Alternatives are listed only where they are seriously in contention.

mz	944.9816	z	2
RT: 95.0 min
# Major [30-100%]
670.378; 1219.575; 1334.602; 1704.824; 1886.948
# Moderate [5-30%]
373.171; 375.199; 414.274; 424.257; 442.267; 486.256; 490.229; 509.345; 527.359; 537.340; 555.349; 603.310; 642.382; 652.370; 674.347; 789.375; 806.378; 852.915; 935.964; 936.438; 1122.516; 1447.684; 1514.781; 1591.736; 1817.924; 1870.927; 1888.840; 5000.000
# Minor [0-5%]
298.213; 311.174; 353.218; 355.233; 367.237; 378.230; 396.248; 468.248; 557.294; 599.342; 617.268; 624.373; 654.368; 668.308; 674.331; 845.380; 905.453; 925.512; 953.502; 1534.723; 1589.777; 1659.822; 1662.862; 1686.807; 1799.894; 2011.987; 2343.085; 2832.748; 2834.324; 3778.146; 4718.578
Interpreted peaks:
* 375.199 = y_3
* 490.229 = y_4
* 603.310 = y_5
* 674.347 = y_6
* 789.375 = y_7
* 936.438 = y_8
* 1122.516 = y_9
* 1219.575 = y_10
* 1334.602 = y_11
* 1447.684 = y_12
* 1534.723 = y_13
* 1591.736 = y_14
* 1704.824 = y_15
* 852.915 = y_15 2+
* 1817.924 = y_16
* 298.213 = b_3
* 355.233 = b_4
* 442.267 = b_5
* 555.349 = b_6
* 670.378 = b_7
* 953.502 = b_9
* 1799.894 = b_16
* 1686.807 = y_15-H2O
* 424.257 = b_5-H2O
* 537.340 = b_6-H2O
* 652.370 = b_7-H2O
* 414.274 = a_5
* 527.359 = a_6
* 642.382 = a_7
* 925.512 = a_9
* 935.964 = prec-H2O 2+
* 373.171 = internal GSID
* 617.268 = internal PWFDA
Top hit: ALLGSIDPWFDALDERA - 99%
Mass error: +6.3 ppm | Backbone bonds with an ion: 15 of 16 | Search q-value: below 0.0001

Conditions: The sample was sourced from Adineta vaga. Recorded for this sample: material: whole animal soluble protein extract. Proteins were subjected to digestion with trypsin. Mass spectrometer: timsTOF Pro.